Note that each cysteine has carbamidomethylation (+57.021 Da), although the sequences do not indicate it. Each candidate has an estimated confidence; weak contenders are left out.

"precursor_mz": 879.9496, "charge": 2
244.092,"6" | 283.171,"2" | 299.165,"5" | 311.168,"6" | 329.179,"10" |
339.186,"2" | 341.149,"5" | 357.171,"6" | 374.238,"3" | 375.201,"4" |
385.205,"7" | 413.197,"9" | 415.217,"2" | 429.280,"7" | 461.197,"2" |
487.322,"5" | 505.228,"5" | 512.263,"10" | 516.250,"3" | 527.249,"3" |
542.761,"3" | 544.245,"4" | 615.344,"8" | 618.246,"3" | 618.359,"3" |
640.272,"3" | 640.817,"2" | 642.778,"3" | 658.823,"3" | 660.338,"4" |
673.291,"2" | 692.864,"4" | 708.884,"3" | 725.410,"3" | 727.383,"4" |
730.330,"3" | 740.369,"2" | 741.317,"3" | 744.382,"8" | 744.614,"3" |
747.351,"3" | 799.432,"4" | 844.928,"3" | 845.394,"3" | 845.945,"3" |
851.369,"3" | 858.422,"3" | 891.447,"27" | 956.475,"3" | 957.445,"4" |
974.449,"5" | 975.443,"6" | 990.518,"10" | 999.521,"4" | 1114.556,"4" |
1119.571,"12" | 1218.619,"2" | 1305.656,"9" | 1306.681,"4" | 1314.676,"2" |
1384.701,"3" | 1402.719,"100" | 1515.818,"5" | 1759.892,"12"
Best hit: GDAIPSVEVFEGEPGKK
Match confidence: 99%
Other contenders: none found
PTMs: none
Chemical formula: C78H123N19O27
Precursor error: +0.6 ppm
Explained intensity: 57%
Backbone bonds with an ion: 10 of 16
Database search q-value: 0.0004
Protein match: Peroxiredoxin-5, mitochondrial (Prdx5, P99029)
Location: 55-71
Peptide ends: one end was not made by the enzyme
Stretches of unproven order: G1-A3, G12-E13, P14-K17
Explained peaks: 244.092 is b3, 329.179 is a4, 357.171 is b4, 413.197 is internal-PSVE, 415.217 is internal-SVEV, 429.280 is y4, 505.228 is internal-EVFE, 615.344 is y6, 692.864 is y13-H2O(2+), 744.382 is y7, 891.447 is y8, 990.518 is y9, 1119.571 is y10, 1218.619 is y11, 1305.656 is y12, 1384.701 is y13-H2O, 1402.719 is y13, 1515.818 is y14

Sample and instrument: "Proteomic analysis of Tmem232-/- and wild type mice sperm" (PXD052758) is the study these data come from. organism=Mus musculus. Protein cleavage by trypsin. These spectra were measured on timsTOF Pro. The peak lists were processed by MaxQuant, which moves fragments of known charge to their 1+ m/z.